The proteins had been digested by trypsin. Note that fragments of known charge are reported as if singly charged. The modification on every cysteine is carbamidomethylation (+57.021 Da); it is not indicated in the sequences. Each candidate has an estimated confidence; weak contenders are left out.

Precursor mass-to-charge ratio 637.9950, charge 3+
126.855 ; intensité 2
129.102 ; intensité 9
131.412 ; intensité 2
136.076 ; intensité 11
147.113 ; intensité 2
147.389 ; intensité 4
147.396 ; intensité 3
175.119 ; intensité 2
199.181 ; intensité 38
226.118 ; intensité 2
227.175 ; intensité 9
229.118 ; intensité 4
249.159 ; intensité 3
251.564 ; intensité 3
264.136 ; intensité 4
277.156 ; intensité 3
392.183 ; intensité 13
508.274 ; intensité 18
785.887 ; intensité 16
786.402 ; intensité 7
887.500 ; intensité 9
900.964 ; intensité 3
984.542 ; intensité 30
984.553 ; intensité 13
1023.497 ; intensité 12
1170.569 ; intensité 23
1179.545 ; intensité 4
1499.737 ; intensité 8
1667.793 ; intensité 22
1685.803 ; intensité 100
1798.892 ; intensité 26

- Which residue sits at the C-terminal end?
  Lysine (K)

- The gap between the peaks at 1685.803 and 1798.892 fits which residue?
  Gap: 113.089 | Match: leucine or isoleucine (L/I) | Residue mass: 113.084

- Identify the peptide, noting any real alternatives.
  LLDASNKFEEEKPTYK
Conf.: confident, 99%

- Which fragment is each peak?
  129.102: y1-H2O, 136.076: immonium Y, 147.113: y1, 199.181: a2, 227.175: b2, 229.118: LD internal, 508.274: y4, 785.887: y13(2+), 1023.497: y8, 1170.569: y9, 1499.737: y12, 1667.793: y14-H2O, 1685.803: y14, 1798.892: y15

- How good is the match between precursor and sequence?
  Computed m/z 637.9948, giving +0.3 ppm error.

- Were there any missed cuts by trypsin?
  Cleavage was missed after K7, for a total of 1.

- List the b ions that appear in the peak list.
  b2.